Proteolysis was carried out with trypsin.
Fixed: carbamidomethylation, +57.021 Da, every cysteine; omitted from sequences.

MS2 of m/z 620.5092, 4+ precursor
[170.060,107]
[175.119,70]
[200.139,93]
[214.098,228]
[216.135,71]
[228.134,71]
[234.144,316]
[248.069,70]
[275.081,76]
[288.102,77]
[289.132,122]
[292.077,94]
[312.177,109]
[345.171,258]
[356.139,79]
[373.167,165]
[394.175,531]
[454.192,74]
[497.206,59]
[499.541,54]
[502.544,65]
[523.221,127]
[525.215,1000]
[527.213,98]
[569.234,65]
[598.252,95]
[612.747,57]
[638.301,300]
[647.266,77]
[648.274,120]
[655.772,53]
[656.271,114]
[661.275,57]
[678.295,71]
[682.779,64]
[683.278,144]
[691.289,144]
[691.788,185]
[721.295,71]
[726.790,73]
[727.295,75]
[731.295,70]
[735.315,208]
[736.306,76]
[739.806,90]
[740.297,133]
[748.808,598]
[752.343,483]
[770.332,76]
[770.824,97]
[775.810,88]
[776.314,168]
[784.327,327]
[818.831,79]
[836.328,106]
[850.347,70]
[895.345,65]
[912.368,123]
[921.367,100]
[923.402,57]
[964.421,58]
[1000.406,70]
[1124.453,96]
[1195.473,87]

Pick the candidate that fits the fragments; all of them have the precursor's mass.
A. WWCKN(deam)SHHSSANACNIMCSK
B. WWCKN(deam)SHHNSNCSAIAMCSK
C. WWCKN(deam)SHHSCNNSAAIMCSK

Answer: A

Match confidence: 0.95
Identified fragments:
* 200.139 = int. NI-28
* 216.135 = y2-18
* 228.134 = int. NI
* 234.144 = y2
* 248.069 = int. CS
* 275.081 = int. CN
* 289.132 = int. CK
* 292.077 = int. MC
* 345.171 = a2
* 373.167 = b2
* 394.175 = y3
* 499.541 = b12^3+
* 523.221 = b13^3+
* 525.215 = y4
* 569.234 = b8^2+
* 612.747 = b9^2+
* 638.301 = y5
* 647.266 = b10-18^2+
* 656.271 = b10^2+
* 682.779 = b11-18^2+
* 683.278 = b11-17^2+
* 691.788 = b11^2+
* 731.295 = y13-18^2+
* 735.315 = y6-17
* 739.806 = b12-18^2+
* 748.808 = b12^2+
* 752.343 = y6
* 775.810 = b13-17^2+
* 776.314 = b5
* 784.327 = b13^2+
* 895.345 = y7-17
* 912.368 = y7
* 921.367 = b15^2+
* 1000.406 = b7